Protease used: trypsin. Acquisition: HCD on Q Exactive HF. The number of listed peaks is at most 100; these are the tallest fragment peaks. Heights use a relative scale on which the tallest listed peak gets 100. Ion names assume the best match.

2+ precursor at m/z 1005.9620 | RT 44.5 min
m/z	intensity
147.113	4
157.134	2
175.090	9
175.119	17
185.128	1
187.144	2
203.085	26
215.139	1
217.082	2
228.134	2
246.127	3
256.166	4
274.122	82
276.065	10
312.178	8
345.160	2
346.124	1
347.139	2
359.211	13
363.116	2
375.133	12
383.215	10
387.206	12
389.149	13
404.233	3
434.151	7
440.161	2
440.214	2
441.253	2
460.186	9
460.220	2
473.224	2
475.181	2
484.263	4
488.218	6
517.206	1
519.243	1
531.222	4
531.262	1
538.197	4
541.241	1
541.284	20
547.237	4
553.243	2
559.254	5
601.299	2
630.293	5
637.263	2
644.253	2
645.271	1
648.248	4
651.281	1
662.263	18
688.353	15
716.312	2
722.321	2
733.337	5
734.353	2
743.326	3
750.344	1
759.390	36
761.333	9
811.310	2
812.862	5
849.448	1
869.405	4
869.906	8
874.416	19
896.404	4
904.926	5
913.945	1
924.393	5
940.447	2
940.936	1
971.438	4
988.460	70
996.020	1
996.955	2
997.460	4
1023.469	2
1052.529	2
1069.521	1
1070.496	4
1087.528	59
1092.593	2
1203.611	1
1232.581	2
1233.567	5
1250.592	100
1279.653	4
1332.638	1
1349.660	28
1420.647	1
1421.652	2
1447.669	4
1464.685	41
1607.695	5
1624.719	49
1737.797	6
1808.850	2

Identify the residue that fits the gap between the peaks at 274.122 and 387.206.
Delta = 113.084; match: leucine or isoleucine (L/I) (residue mass 113.084).

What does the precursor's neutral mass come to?
Evaluating 2 × (m/z − 1.00728) gives 2009.909 Da.

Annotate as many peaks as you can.
175.119	y1 +R
312.178	y2 +H
383.215	y3 +A
484.263	y4 +T
541.284	y5 +G
688.353	y6 +F
759.390	y7 +A
874.416	y8 +D
988.460	y9 +N
1087.528	y10 +V
1250.592	y11 +Y
1349.660	y12 +V
1464.685	y13 +D
1624.719	y14 +C(cam)
812.862	y14++
1737.797	y15 +L
869.405	y15++
1808.850	y16 +A
904.926	y16++
940.447	y17++ +A
203.085	b2 +MA
274.122	b3 +A
387.206	b4 +L
547.237	b5 +C(cam)
662.263	b6 +D
761.333	b7 +V
924.393	b8 +Y
1023.469	b9 +V
971.438	y9-NH3
1069.521	y10-H2O
1070.496	y10-NH3
1232.581	y11-H2O
1233.567	y11-NH3
1332.638	y12-NH3
1447.669	y13-NH3
1607.695	y14-NH3
896.404	y16-NH3++
644.253	b6-H2O
743.326	b7-H2O
175.090	a2
246.127	a3
359.211	a4
519.243	a5
733.337	a7
996.955	p-H2O++
157.134	int AL-CO
185.128	int AL
256.166	int AAL
276.065	int C(cam)D
345.160	int ALC(cam)
375.133	int C(cam)DV
389.149	int LC(cam)D
460.186	int ALC(cam)D
488.218	int LC(cam)DV
538.197	int C(cam)DVY
869.906	y15++ M+1

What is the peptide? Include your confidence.
* MAALC(cam)DVYVNDAFGTAHR, very strong, 99%

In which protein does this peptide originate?
Phosphoglycerate kinase, chromosomal (cbbKC, P50319), residues 150 to 167; the same sequence is also encoded elsewhere (other genes: 1).

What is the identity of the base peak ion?
The identity of the m/z 1250.592 peak is y11: the last 11 residues (YVNDAFGTAHR), charge 1+.